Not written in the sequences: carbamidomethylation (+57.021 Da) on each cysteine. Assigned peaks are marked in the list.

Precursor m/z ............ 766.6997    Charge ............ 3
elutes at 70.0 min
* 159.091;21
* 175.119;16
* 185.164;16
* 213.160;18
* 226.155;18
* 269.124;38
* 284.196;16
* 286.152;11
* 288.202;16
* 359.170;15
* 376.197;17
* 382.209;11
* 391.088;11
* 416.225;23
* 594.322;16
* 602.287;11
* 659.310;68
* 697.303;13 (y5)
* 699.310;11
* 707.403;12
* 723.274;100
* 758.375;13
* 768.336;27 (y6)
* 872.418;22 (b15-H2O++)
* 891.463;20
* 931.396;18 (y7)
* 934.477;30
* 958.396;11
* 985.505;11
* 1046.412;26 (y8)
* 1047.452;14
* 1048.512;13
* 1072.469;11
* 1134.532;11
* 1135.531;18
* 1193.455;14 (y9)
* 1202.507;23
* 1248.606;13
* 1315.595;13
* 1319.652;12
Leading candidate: (pyro)-QKLRSPVEALM(ox)DYACNFEK
Reliability: 90%
Mods: cyclisation to pyroglutamate on the N-terminus and oxidation on M11 | Molecular formula: C100H156N26O32S2 | Calculated monoisotopic mass: 2297.0820 Da | Precursor error: -2.1 ppm | Backbone bonds with an ion: 5 of 18 | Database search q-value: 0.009 | Order not shown by the fragments: Q1-L10, C15-K19

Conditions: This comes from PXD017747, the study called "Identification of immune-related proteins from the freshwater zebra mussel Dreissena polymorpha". The origin of the sample is Dreissena polymorpha. The protease here was trypsin. Which instrument? Q Exactive HF.